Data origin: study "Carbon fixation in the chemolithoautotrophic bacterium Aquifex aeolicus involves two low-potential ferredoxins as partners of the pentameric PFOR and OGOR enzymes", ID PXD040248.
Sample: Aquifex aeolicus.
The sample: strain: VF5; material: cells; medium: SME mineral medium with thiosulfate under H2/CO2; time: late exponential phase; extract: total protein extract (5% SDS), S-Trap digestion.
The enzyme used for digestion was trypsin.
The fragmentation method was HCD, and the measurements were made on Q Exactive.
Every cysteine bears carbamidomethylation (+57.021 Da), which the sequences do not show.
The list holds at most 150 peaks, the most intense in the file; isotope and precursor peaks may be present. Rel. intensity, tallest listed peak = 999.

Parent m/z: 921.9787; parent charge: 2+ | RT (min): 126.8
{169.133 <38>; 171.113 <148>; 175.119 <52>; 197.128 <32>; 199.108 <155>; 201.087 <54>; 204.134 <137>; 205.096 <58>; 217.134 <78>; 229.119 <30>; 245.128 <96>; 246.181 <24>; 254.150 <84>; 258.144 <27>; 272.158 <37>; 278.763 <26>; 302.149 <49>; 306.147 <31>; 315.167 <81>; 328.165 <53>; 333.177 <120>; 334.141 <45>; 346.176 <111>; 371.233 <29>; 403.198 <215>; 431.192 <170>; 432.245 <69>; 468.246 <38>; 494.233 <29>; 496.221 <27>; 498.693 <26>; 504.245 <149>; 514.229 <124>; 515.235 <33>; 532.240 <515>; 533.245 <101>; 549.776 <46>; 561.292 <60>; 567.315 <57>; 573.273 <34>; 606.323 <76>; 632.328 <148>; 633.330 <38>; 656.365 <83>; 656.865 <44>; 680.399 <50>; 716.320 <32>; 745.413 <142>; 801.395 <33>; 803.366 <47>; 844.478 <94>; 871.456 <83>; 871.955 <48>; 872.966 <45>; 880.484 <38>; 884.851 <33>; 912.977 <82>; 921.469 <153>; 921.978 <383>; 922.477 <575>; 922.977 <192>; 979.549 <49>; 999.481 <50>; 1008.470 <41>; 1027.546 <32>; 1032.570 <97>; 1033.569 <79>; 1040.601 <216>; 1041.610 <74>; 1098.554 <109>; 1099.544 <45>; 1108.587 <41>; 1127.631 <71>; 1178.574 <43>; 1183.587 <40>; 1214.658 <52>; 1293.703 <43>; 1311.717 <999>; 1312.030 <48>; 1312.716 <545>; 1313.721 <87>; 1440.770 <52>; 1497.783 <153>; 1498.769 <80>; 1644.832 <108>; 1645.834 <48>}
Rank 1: TPFGEPSSPVVIAEVEGK
Match probability: 99%
Mods: none
Calculated mass: 1841.9411 Da
Mass error: +1.0 ppm
Bond coverage: 15 of 17
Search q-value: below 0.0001
From protein: Probable 6-oxopurine nucleoside phosphorylase (aq_568, O66839)
Residues: 26-43
Organism: Aquifex aeolicus
Precursor neutral mass: 1841.943 Da
Order taken from the database: P9-V10, G17-K18
Peak identities: int(PV-CO) at 169.133; a2 at 171.113; int(PV) at 197.128; b2 at 199.108; int(AE) at 201.087; y2 at 204.134; int(FG) at 205.096; int(PF-CO) at 217.134; int(EV) at 229.119; int(PF) at 245.128; int(PFG) at 302.149; y3-H2O at 315.167; b3-H2O at 328.165; y3 at 333.177; int(FGE) at 334.141; b3 at 346.176; b4 at 403.198; int(PFGE) at 431.192; y4 at 432.245; int(PSSPV) at 468.246; a5 at 504.245; b5-H2O at 514.229; b5-H2O M+1 at 515.235; b5 at 532.240; b5 M+1 at 533.245; y5 at 561.292; int(PSSPVV) at 567.315; y6 at 632.328; y6 M+1 at 633.330; y13²⁺ at 656.365; y13²⁺ M+1 at 656.865; b7 at 716.320; y7 at 745.413; b8 at 803.366; y8 at 844.478; y17²⁺ at 871.456; y17²⁺ M+1 at 871.955; precursor-H2O²⁺ at 912.977; precursor²⁺ at 921.978; precursor²⁺ M+1 at 922.477; precursor²⁺ M+2 at 922.977; b10 at 999.481; y10 at 1040.601; y10 M+1 at 1041.610; b11 at 1098.554; y11 at 1127.631; y12 at 1214.658; y13-H2O at 1293.703; y13 at 1311.717; y13 M+1 at 1312.716; y13 M+2 at 1313.721; y14 at 1440.770; y15 at 1497.783